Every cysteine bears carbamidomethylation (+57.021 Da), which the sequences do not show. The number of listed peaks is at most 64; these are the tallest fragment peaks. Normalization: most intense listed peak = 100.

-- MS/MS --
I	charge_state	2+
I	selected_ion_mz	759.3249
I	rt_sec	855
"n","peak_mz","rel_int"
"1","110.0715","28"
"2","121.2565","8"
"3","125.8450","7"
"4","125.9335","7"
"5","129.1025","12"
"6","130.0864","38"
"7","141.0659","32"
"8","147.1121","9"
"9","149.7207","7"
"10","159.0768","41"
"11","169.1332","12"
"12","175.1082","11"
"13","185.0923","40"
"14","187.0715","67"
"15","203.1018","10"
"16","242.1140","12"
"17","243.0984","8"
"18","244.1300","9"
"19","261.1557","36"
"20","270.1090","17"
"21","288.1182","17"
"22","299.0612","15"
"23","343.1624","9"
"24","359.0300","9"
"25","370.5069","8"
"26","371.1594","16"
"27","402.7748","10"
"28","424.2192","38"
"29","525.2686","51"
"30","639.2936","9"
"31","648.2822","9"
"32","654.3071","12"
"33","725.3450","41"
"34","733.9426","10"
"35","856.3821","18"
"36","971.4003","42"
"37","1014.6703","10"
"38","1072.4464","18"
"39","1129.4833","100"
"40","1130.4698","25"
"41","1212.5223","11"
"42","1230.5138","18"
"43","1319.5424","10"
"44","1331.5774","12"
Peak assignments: [(147.11, "y1"), (261.16, "y2"), (424.22, "y3"), (525.27, "y4"), (654.31, "y5"), (725.35, "y6"), (856.38, "y7"), (971.40, "y8"), (1072.45, "y9"), (1129.48, "y10"), (1230.51, "y11"), (1331.58, "y12"), (187.07, "b2"), (288.12, "b3"), (129.10, "y1-H2O"), (130.09, "y1-NH3"), (244.13, "y2-NH3"), (1212.52, "y11-H2O"), (270.11, "b3-H2O"), (371.16, "b4-H2O"), (159.08, "a2"), (175.11, "int. TT-CO"), (185.09, "int. TT-H2O"), (203.10, "int. TT")]
Peptide call: GETTGTDMAETYNK
Estimated confidence: 0.99
Modified residues: none; Chemical formula: C61H96N16O27S; Calculated monoisotopic mass: 1516.6352 Da; Explained intensity: 74%; Bonds covered: 12 of 13; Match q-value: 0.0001

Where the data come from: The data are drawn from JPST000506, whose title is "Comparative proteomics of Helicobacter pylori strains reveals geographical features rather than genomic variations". Recorded for this sample: organism: Helicobacter pylori. Digestion protease: trypsin.